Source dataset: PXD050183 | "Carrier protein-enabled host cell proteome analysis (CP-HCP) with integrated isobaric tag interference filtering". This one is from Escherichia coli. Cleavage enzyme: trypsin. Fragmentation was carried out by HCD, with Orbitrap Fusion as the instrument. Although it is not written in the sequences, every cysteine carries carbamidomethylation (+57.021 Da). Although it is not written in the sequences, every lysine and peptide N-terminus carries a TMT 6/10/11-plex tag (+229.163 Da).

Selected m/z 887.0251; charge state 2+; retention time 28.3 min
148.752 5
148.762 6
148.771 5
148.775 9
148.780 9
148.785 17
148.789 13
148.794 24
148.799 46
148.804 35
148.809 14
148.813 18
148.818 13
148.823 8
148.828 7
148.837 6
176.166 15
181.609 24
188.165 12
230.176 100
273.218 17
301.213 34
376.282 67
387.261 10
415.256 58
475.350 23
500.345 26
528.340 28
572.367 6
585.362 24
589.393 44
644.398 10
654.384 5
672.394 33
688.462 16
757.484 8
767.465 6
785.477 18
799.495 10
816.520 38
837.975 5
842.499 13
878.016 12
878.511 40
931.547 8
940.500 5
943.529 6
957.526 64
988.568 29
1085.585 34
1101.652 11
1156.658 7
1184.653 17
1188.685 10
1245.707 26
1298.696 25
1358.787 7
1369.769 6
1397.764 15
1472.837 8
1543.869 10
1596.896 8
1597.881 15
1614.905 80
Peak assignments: 376.282 (y1) | 475.350 (y2) | 589.393 (y3) | 688.462 (y4) | 816.520 (y5) | 931.547 (y6) | 988.568 (y7) | 1101.652 (y8) | 1188.685 (y9) | 1245.707 (y10) | 1358.787 (y11) | 1472.837 (y12) | 301.213 (b1) | 415.256 (b2) | 528.340 (b3) | 585.362 (b4) | 672.394 (b5) | 785.477 (b6) | 842.499 (b7) | 957.526 (b8) | 1085.585 (b9) | 1184.653 (b10) | 1298.696 (b11) | 1397.764 (b12) | 572.367 (y3-NH3) | 799.495 (y5-NH3) | 654.384 (b5-H2O) | 767.465 (b6-H2O) | 940.500 (b8-NH3) | 273.218 (a1) | 387.261 (a2) | 500.345 (a3) | 644.398 (a5) | 757.484 (a6) | 1156.658 (a10) | 1369.769 (a12) | 878.016 (prec-H2O++) | 878.511 (prec-NH3++)
Sequence: ANLGSLGDQVNVK, 99%
PTMs: only the fixed ones; Chemical formula: C71[13C]8H135N19[15N]2O24; Mass error: +8.9 ppm; From protein: Large ribosomal subunit protein bL9 (rplI, P0A7R3); Protein positions: 10-22; Protein's organism: Escherichia coli; Precursor neutral mass: 1772.036 Da; Residues whose order the peaks leave open: none